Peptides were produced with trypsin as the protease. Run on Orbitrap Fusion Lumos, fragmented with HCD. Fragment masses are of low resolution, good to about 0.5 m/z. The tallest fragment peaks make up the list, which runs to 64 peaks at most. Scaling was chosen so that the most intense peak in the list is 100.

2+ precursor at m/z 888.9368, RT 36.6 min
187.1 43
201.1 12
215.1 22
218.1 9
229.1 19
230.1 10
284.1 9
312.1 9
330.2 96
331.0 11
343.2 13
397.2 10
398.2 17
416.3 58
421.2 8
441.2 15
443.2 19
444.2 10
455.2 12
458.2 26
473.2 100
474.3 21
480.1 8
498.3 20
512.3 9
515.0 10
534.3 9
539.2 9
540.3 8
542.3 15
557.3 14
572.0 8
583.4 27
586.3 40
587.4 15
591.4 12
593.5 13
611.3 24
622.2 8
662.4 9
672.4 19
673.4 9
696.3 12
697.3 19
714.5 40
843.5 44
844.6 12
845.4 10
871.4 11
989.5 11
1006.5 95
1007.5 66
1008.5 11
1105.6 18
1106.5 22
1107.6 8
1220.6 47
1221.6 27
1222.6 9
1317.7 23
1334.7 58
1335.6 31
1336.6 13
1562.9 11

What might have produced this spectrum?
DVDLNDVYEQLGPTAK
Assignment confidence: 0.99

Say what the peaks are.
187.1 [a2]; 201.1 [y2-NH3]; 215.1 [b2]; 218.1 [y2]; 312.1 [b3-H2O]; 330.2 [b3]; 398.2 [y4-H2O]; 416.3 [y4]; 443.2 [b4]; 455.2 [y5-H2O]; 473.2 [y5]; 474.3 [y5+i]; 539.2 [b5-H2O]; 557.3 [b5]; 586.3 [y6]; 587.4 [y6+i]; 672.4 [b6]; 673.4 [b6+i]; 696.3 [y7-H2O]; 697.3 [y7-NH3]; 714.5 [y7]; 843.5 [y8]; 844.6 [y8+i]; 1006.5 [y9]; 1007.5 [y9+i]; 1105.6 [y10]; 1220.6 [y11]; 1221.6 [y11+i]; 1317.7 [y12-NH3]; 1334.7 [y12]; 1335.6 [y12+i]; 1562.9 [y14]

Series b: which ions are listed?
b2, b3, b4, b5 and b6.

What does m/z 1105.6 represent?
The ion y10 gives the peak at m/z 1105.6; it corresponds to the last 10 residues (VYEQLGPTAK), charge 1+.